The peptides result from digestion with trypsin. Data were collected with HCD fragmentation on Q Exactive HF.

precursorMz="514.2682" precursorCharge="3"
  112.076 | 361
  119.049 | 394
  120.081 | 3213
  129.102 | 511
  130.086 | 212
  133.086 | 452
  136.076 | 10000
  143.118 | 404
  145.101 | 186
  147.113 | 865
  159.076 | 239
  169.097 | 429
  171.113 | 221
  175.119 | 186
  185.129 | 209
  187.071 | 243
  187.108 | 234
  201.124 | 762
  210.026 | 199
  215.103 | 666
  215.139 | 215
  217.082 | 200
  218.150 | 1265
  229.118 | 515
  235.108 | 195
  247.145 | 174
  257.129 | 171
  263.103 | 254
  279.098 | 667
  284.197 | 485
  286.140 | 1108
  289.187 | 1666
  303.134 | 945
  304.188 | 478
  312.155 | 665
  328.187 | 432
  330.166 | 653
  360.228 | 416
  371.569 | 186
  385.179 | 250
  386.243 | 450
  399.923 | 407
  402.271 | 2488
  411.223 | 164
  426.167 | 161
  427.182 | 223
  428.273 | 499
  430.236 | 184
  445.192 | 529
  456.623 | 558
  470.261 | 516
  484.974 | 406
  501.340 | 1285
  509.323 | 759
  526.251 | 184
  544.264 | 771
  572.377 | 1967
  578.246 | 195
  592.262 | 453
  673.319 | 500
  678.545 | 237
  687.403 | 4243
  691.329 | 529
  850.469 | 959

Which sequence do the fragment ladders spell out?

Precursor: m/z 514.2682; charge: 3+; neutral mass: 1539.783 Da.

y ions in order from the C-terminus, measured from water plus a proton (19.018):
y1 147.113: +128.095 = K
y2 218.150: +71.037 = A
y3 289.187: +71.037 = A
y4 402.271: +113.084 = L/I
y5 501.340: +99.069 = V
y6 572.377: +71.037 = A
y7 687.403: +115.026 = D
y8 850.469: +163.066 = Y
What remains between the final y ion and the whole peptide (MH+)? 690.32 = an unassigned stretch

b-ion ladder, read starting at the N-terminus, from a single proton (1.007):
b2 215.103: +214.096 = a gap, perhaps D + V
b3 328.187: +113.084 = L/I
b5 544.264: +216.077 = a gap, perhaps D + T, or E + S
b6 691.329: +147.065 = F

So far the sequence reads {214.096}L{216.077}FYDAVLAAK, with masses in place of the unread parts. L is written for L/I.

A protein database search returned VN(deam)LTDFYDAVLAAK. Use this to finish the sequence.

- VN(deam): calculated 214.095, observed 214.096
- TD: calculated 216.075, observed 216.077
Calculated mass 1539.782 Da; observed 1539.783 Da.

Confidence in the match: firm
Matched peaks:
m/z 147.113: y1 +K
m/z 218.150: y2 +A
m/z 289.187: y3 +A
m/z 402.271: y4 +L
m/z 501.340: y5 +V
m/z 572.377: y6 +A
m/z 687.403: y7 +D
m/z 850.469: y8 +Y
m/z 215.103: b2 +VN(deam)
m/z 328.187: b3 +L
m/z 544.264: b5 +TD
m/z 691.329: b6 +F
m/z 129.102: y1-H2O
m/z 130.086: y1-NH3
m/z 201.124: y2-NH3
m/z 411.223: b4-H2O
m/z 526.251: b5-H2O
m/z 673.319: b6-H2O
m/z 187.108: a2
m/z 143.118: int(AV-CO)
m/z 159.076: int(DA-CO)
m/z 171.113: int(AV)
m/z 185.129: int(LA)
m/z 187.071: int(DA)
m/z 215.139: int(LT)
m/z 217.082: int(TD)
m/z 229.118: int(N(deam)L)
m/z 235.108: int(DF-CO)
m/z 263.103: int(DF)
m/z 279.098: int(YD)
m/z 284.197: int(AVL)
m/z 286.140: int(DAV)
m/z 312.155: int(N(deam)LT-H2O)
m/z 330.166: int(N(deam)LT)
m/z 426.167: int(DFY)
m/z 445.192: int(N(deam)LTD)
m/z 120.081: F immonium
m/z 136.076: Y immonium